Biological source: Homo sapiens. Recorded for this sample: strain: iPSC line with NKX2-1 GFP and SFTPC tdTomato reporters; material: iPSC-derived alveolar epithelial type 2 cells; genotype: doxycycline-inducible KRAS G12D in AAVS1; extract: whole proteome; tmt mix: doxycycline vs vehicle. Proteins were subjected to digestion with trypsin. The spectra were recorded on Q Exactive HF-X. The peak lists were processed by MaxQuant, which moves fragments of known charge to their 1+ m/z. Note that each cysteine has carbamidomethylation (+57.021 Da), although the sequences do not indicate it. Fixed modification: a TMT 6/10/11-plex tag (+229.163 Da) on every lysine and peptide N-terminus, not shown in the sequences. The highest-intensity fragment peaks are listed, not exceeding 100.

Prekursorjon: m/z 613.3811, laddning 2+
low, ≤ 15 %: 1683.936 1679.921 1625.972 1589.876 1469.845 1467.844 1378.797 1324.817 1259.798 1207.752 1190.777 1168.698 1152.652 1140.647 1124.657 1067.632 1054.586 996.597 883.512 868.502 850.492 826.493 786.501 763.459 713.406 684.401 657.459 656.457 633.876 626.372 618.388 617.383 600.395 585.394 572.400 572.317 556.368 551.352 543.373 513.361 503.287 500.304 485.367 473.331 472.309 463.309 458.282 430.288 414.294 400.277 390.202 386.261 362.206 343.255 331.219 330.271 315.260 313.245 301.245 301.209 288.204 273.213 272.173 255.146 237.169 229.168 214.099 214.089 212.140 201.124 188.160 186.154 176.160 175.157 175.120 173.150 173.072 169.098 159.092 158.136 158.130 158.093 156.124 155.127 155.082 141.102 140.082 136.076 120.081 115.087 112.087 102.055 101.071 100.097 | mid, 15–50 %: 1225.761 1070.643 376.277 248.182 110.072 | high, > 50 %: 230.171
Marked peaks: 136.076 Y immonium, 230.171 tag ion, 315.260 a1, 343.255 b1, 376.277 y1, 400.277 b2, 463.309 y2, 485.367 a3, 513.361 b3, 572.400 a4, 600.395 b4, 626.372 y3, 713.406 y4, 763.459 b5, 826.493 y5, 850.492 b6, 883.512 y6, 1225.761 parent
Match: LGLSYSK
Confidence: near certain
Modified residues: only the fixed ones
Monoisotopic mass: 1224.7484 Da
Precursor mass error: -0.6 ppm
Organism: Homo sapiens